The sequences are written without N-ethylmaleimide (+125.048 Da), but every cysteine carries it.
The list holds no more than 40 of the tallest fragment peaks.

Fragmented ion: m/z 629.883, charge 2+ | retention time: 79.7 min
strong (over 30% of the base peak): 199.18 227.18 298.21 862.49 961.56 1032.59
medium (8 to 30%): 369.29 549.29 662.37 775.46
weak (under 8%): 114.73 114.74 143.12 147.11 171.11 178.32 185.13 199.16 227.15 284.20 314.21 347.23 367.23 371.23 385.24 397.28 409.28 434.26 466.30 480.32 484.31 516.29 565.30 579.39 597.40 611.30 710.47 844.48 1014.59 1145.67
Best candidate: LLAVSLLDSTVK
Match confidence: 0.99
Modified residues: none | Monoisotopic mass: 1257.7544 Da | Bonds covered: 10 of 11 | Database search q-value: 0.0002 | Order not fixed by the main ion series: T10-V11
Explained peaks:
  147.11 y1 +K
  347.23 y3 +TV
  434.26 y4 +S
  549.29 y5 +D
  662.37 y6 +L
  775.46 y7 +L
  862.49 y8 +S
  961.56 y9 +V
  1032.59 y10 +A
  1145.67 y11 +L
  227.18 b2 +LL
  298.21 b3 +A
  397.28 b4 +V
  484.31 b5 +S
  597.40 b6 +L
  844.48 y8-H2O
  1014.59 y10-H2O
  466.30 b5-H2O
  579.39 b6-H2O
  199.18 a2
  369.29 a4
  143.12 internal AV-CO
  171.11 internal AV
  185.13 internal LA
  284.20 internal LAV
  314.21 internal SLL
  371.23 internal LAVS

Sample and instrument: The study's record names Yarrowia lipolytica and Rhodotorula toruloides. The sample: strain: IFO0880; material: cells; method: label-free data-dependent acquisition, Orbitrap Fusion Lumos. Protease: trypsin. Which fragmentation method? HCD.